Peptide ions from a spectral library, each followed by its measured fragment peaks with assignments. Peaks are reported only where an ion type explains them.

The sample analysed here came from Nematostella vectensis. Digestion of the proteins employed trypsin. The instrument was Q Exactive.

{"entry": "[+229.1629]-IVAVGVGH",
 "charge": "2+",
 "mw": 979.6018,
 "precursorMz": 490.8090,
 "mass_to_charge": [110.071,138.066,156.076,195.087,213.097,230.169,312.165,369.187,414.326,442.321,485.363,513.358,584.432,612.426,669.447,740.520,768.515,825.538],
 "rel_int": [100,2,45,8,25,14,1,3,1,10,2,19,4,40,25,3,5,5],
 "annotation": ["immonium H","y1-H2O","y1","y2-H2O","y2","whole tag","y3","y4","a2","b2","a3","b3","a4","b4","b5","a6","b6","b7"]}
Posterior probability: 99%